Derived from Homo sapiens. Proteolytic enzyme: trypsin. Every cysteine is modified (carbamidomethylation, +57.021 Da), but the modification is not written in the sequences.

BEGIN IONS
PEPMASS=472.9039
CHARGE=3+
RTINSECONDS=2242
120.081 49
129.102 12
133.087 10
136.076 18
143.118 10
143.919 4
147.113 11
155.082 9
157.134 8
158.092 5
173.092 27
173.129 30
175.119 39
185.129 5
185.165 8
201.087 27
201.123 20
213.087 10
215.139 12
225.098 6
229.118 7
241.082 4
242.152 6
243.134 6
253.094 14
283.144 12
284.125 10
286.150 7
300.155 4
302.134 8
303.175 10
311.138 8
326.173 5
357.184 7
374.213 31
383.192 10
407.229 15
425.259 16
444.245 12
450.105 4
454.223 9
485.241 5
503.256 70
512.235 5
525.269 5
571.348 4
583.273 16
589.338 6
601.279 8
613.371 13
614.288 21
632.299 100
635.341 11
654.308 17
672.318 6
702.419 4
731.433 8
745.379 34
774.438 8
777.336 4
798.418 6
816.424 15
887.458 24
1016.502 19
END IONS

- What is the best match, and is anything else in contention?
  AETVQ[+0.9840]AALEEAQR 99%

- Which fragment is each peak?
  632.30 = y_5, 503.26 = y_4, 175.12 = y_1, 745.38 = y_6, 374.21 = y_3, 173.13 = internal-TV-28, 201.09 = b_2, 173.09 = a_2, 887.46 = y_8, 614.29 = y_5-18, 201.12 = internal-TV, 1016.50 = y_9, 654.31 = b_7-18, 583.27 = b_6-18, 816.42 = y_7, 215.14 = internal-LE-28, 383.19 = b_4-18, 303.18 = y_2, 284.13 = b_3-18, 601.28 = b_6, 157.13 = internal-AL-28, 302.13 = b_3, 229.12 = internal-VQ[+0.9840], 286.15 = y_2-17, 357.18 = y_3-17, 798.42 = y_7-18, 243.13 = internal-LE, 672.32 = b_7, 512.24 = b_5-18, 485.24 = y_4-18, 185.13 = internal-AL, 158.09 = y_1-17, 300.16 = internal-VQ[+0.9840]A

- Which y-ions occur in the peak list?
  y1, y2, y3, y4, y5, y6, y7, y8 and y9.

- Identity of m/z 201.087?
  m/z 201.087, ion b_2, the first 2 residues (AE), charge 1+.

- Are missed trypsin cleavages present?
  Zero.

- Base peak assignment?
  What appears at m/z 632.299 is y_5, namely the last 5 residues (EEAQR), charge 1+.